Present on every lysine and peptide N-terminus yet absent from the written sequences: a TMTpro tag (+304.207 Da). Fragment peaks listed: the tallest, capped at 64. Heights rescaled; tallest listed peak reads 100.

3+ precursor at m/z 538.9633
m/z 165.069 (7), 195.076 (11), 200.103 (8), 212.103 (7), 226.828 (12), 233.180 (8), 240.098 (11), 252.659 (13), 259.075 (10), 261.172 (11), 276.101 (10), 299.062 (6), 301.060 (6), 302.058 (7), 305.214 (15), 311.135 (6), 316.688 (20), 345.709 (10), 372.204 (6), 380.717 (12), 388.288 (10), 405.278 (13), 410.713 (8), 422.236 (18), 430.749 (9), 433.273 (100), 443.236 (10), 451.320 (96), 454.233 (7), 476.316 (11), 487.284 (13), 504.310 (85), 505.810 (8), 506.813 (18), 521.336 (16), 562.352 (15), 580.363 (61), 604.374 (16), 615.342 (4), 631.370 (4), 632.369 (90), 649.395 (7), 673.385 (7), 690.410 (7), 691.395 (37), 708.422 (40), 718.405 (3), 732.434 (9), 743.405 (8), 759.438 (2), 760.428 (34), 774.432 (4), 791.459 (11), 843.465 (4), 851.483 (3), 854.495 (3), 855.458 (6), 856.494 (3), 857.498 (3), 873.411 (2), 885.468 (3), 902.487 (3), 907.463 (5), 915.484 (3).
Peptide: QAQQM[+15.9949]QEK
P(correct): 0.99
Molecular formula: C55[13C]14H117N15[15N]4O22S
Mass error: -0.7 ppm
Matched intensity: 70%
Backbone bonds with an ion: 7 of 7
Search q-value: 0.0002
Ions assigned: internal-AQ at 200.10; internal-QM[+15.9949] at 276.10; tag ion at 305.21; y3-H2O^2+ at 345.71; a1 at 405.28; b1 at 433.27; y1 at 451.32; a2 at 476.32; b2-NH3 at 487.28; b2 at 504.31; y2-H2O at 562.35; y2 at 580.36; a3 at 604.37; b3-NH3 at 615.34; b3 at 632.37; y3-H2O at 690.41; y3-NH3 at 691.40; y3 at 708.42; a4 at 732.43; b4-NH3 at 743.41; b4 at 760.43; y4-CH4SO at 791.46; b5-CH4SO at 843.47; y4 at 855.46; b5 at 907.46

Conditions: Digestion was done with trypsin. The mass spectrometer used for acquisition was Orbitrap Fusion Lumos.